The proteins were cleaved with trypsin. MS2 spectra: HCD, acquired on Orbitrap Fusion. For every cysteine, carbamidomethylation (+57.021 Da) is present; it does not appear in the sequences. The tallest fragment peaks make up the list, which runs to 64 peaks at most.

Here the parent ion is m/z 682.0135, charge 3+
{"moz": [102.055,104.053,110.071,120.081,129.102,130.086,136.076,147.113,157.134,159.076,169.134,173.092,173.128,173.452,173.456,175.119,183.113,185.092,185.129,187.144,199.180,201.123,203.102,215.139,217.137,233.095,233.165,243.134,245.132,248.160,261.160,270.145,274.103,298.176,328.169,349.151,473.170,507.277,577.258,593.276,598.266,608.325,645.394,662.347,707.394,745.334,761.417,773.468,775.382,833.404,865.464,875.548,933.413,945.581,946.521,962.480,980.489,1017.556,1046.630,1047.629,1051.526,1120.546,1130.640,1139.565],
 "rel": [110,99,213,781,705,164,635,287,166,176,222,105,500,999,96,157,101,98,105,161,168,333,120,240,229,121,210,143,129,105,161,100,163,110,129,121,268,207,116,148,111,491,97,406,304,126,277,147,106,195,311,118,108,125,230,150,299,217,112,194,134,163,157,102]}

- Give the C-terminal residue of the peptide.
  Lysine, written K.

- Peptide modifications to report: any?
  Negative.

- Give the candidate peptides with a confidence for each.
  LMANYISISADGTVTGTTTK
Confidence: 0.99

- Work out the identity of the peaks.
  104.053  immonium M
129.102  y1-H2O+
130.086  y1-NH3+
136.076  immonium Y
147.113  y1+
217.137  a2+
245.132  b2+
248.160  y2+
274.103  internal SAD
349.151  internal ANY
507.277  y5+
593.276  b5+
608.325  y6+
707.394  y7+
775.382  b7-H2O+
865.464  y9+
962.480  y10-H2O+
980.489  y10+
1051.526  y11+
1120.546  y12-H2O+

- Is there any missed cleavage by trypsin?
  There are none.

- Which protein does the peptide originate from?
  Outer membrane porin (SMUL_0627, A0AA86ALN7, Sulfurospirillum multivorans), residues 367 to 386.

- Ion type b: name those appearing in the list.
  b2 and b5.

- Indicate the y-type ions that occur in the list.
  y1, y2, y5, y6, y7, y9, y10 and y11.